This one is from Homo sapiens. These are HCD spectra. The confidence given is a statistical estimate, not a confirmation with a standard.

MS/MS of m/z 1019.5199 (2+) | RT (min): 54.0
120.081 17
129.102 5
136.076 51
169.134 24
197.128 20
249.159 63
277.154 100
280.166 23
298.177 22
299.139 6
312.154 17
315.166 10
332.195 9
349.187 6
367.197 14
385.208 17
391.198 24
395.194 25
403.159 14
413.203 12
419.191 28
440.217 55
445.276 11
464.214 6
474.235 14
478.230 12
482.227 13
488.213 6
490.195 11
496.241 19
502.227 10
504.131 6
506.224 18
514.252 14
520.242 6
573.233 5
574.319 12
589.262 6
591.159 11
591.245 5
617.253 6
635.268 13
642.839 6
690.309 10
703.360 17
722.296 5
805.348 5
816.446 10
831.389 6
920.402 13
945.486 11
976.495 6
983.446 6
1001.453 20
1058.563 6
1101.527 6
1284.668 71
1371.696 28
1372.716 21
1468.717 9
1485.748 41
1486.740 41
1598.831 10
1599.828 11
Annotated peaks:
| m/z | ion |
|---|---|
| 332.20 | y3 +NAK |
| 445.28 | y4 +L |
| 574.32 | y5 +E |
| 703.36 | y6 +E |
| 816.45 | y7 +L |
| 945.49 | y8 +E |
| 1058.56 | y9 +L |
| 1284.67 | y11 +PE |
| 642.84 | y11(2+) |
| 1371.70 | y12 +S |
| 1485.75 | y13 +N |
| 1598.83 | y14 +I |
| 277.15 | b2 +LY |
| 440.22 | b3 +Y |
| 129.10 | y1-18 |
| 315.17 | y3-17 |
| 1468.72 | y13-17 |
| 249.16 | a2 |
| 391.20 | int(YIN) |
| 478.23 | int(YINS) |
| 136.08 | Y immonium |
| 1486.74 | y13 iso1 |
| 1599.83 | y14 iso1 |
Proposed sequence: LYYINSPELELEELNAK (prob. 99%)
Precursor error: -2.6 ppm | Intensity explained: 54% | Source protein: [Pyruvate dehydrogenase (acetyl-transferring)] kinase isozyme 1, mitochondrial (PDK1, Q15118) | Location: 242-258